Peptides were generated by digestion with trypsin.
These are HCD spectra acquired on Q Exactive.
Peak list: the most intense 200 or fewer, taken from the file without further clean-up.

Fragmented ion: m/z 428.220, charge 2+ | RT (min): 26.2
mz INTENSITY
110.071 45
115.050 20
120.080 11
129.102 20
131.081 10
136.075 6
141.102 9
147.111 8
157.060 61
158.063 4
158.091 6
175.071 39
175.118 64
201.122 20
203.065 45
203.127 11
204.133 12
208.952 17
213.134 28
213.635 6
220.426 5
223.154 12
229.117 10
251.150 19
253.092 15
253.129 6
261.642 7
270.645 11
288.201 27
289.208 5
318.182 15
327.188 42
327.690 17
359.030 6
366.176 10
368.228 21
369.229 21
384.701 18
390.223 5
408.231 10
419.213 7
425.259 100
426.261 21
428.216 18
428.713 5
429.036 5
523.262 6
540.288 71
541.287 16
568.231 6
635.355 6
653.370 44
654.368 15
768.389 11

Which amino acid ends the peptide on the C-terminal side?
R (arginine).

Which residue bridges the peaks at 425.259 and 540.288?
With a residue mass of 115.027, aspartate (D) matches the gap of 115.029.

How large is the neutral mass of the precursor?
The m/z less the proton mass (1.00728), all multiplied by 2, is 854.425 Da.

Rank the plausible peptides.
SDLDHLR, 99%

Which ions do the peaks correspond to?
175.118 y1; 288.201 y2; 425.259 y3; 540.288 y4; 270.645 y4 2+; 653.370 y5; 327.188 y5 2+; 768.389 y6; 384.701 y6 2+; 203.065 b2; 568.231 b5; 158.091 y1-NH3; 408.231 y3-NH3; 523.262 y4-NH3; 261.642 y4-H2O 2+; 635.355 y5-H2O; 318.182 y5-H2O 2+; 175.071 a2; 419.213 precursor-H2O 2+; 428.216 precursor 2+; 201.122 DL-CO internal; 223.154 HL-CO internal; 229.117 DL internal; 251.150 HL internal; 253.092 DH internal; 366.176 LDH internal; 110.071 H immonium; 289.208 y2 13C; 327.690 y5 2+ 13C; 426.261 y3 13C; 541.287 y4 13C; 654.368 y5 13C